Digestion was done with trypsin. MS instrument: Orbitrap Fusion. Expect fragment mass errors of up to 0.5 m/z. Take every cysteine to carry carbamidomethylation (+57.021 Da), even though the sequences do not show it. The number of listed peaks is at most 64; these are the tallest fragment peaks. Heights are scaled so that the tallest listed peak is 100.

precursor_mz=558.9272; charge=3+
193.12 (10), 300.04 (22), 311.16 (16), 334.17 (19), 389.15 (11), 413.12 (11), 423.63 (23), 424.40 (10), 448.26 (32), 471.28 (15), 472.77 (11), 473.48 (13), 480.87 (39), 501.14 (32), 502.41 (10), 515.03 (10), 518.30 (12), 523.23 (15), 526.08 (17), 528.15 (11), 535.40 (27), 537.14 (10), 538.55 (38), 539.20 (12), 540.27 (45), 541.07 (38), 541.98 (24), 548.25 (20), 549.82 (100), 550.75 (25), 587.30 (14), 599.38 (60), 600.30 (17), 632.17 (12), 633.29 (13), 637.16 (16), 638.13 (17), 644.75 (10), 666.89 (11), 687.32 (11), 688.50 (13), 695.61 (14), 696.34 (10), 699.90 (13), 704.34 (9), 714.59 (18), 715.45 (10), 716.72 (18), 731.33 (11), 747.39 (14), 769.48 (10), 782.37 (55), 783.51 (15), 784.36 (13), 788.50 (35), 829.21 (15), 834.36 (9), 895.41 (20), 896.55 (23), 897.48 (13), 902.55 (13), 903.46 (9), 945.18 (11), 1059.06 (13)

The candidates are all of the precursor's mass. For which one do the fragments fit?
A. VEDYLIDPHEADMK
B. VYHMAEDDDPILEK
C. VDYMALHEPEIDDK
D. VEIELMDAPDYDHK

Candidate B. The b and y ions that match come to 5 for A, 16 for B, 5 for C and 6 for D.

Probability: 0.99
Ion assignments: 389.15 [y3]; 423.63 [b7++]; 480.87 [b8++]; 502.41 [y4]; 537.14 [y9++]; 538.55 [b9++]; 587.30 [b10++]; 599.38 [y5]; 600.30 [y5 M+1]; 714.59 [y6]; 715.45 [y6 M+1]; 731.33 [b6]; 788.50 [y13++]